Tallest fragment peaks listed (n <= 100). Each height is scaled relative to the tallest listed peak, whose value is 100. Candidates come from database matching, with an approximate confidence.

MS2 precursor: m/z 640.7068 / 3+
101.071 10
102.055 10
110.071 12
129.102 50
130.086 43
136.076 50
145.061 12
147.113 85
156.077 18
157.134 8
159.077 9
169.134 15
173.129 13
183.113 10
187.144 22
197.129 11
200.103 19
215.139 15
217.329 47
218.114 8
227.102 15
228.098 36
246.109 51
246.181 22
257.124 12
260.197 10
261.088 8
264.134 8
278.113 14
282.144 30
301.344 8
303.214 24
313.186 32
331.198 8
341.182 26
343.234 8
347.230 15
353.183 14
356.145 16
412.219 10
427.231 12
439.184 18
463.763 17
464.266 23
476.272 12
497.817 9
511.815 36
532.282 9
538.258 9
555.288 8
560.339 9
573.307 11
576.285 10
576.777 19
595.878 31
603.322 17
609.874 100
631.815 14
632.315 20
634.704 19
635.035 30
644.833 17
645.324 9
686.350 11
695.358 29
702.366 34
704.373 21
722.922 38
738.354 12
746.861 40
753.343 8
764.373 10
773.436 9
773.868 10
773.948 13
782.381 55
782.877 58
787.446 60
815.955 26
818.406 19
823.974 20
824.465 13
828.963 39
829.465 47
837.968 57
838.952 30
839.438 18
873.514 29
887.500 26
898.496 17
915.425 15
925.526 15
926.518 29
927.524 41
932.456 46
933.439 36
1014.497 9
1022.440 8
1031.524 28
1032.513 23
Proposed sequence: RIRVGLQAQPVPEETVK
Assignment confidence: 0.90
Calculated mass: 1919.0952 Da
Precursor error: +1.7 ppm
Share of listed intensity explained: 35%
Bond coverage: 7 of 16
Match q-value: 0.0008
From protein: Ankyrin-3 (Ank3, G5E8K5)
Organism: Mus musculus
Precursor neutral mass: 1919.099 Da
Peak assignments: 101.071 is immonium Q, 102.055 is immonium E, 129.102 is y(1)-H2O, 130.086 is y(1)-NH3, 147.113 is y(1), 246.181 is y(2), 313.186 is internal LQA, 347.230 is y(3), 356.145 is internal PEE, 476.272 is y(4), 511.815 is b(9)^2, 560.339 is b(10)^2, 609.874 is b(11)^2, 634.704 is prec-H2O^3, 635.035 is prec-NH3^3, 702.366 is y(6), 722.922 is b(13)^2, 787.446 is b(14)^2, 828.963 is b(15)-H2O^2, 829.465 is b(15)-H2O^2 isotope, 837.968 is b(15)^2, 887.500 is b(16)^2, 898.496 is y(8)

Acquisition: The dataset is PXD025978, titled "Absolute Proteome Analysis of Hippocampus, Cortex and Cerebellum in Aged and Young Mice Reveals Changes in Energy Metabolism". organism=Mus musculus. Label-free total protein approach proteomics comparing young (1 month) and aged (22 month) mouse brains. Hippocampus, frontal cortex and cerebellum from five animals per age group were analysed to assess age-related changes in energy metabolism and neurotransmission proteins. Recorded for this sample: strain: C57BL/10J; extract: SDS lysate, MED FASP LysC and trypsin digest. Proteolysis was carried out with trypsin. Fragmentation by HCD; spectra measured on Q Exactive HF.